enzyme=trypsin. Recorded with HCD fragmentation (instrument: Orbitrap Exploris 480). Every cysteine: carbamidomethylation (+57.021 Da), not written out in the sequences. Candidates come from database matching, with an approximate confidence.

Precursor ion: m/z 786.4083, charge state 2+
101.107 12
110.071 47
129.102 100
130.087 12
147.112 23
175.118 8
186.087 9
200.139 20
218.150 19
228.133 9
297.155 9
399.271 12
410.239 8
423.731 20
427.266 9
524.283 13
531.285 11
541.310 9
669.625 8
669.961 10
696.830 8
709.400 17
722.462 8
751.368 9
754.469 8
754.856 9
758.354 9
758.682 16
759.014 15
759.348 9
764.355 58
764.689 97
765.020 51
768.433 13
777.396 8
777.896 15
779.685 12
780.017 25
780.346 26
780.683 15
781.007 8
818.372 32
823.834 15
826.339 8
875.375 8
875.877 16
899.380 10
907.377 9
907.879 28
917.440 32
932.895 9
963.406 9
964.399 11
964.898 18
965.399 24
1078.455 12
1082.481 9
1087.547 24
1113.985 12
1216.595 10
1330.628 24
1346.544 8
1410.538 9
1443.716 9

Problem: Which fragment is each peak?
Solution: y1+ (175.118), y7+ (818.372), y8+ (917.440), y10+ (1087.547), y11+ (1216.595), y12+ (1330.628), y13+ (1443.716), b5-H2O+ (524.283), a1+ (101.107), parent-H2O++ (777.396), parent-NH3++ (777.896)

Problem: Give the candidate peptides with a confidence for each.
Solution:
* KINEGIVGSNQQER, 0.99
Looks chimeric with: KANINPAHVDSEDHMESNM[+15.9949]AK [z=3] - y1+ (147.112), b2+ (200.139), y2+ (218.150), b4+ (427.266), b5+ (541.310), b7+ (709.400), y7+ (826.339), y8+ (963.406)